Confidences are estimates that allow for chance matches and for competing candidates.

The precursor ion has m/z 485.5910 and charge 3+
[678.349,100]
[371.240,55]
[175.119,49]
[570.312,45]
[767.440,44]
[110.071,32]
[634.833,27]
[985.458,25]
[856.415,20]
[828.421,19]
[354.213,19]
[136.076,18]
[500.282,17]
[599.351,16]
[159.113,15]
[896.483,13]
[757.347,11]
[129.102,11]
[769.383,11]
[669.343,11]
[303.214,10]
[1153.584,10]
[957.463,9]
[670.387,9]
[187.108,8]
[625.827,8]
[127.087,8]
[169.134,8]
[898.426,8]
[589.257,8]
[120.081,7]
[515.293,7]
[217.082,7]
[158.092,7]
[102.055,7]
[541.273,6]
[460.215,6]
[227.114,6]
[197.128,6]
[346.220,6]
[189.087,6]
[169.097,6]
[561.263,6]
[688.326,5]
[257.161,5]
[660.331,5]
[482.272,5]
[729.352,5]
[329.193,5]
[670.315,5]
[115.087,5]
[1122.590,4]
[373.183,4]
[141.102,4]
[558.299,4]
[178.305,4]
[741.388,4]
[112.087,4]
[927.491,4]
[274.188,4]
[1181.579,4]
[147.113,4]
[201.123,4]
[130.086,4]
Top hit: VSESREPAVEPVR
Confidence: 99%
Formula: C61H103N19O22 | Share of listed intensity explained: 72%
Peak assignments: 678.349: y12++; 371.240: y3; 175.119: y1; 570.312: y10++; 767.440: y7; 634.833: y11++; 856.415: b8; 828.421: a8; 354.213: y3-NH3; 500.282: y4; 599.351: y5; 159.113: a2; 896.483: y8; 669.343: y12-H2O++; 1153.584: a11; 670.387: y6; 187.108: b2; 625.827: y11-H2O++; 169.134: internal PV-CO; 217.082: internal SE; 158.092: y1-NH3; 102.055: imm(E); 541.273: b5-H2O; 460.215: internal SESR; 197.128: internal PV; 189.087: internal SE-CO; 169.097: b2-H2O; 688.326: b6; 257.161: y2-NH3; 660.331: a6; 482.272: y4-H2O; 670.315: b6-H2O; 1122.590: y10-NH3; 373.183: internal ESR; 112.087: imm(R-NH3); 274.188: y2; 1181.579: b11

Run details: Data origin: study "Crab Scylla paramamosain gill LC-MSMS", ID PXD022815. The sample is from Scylla paramamosain. The enzyme used for digestion was trypsin. Instrument: Orbitrap Fusion Lumos, HCD.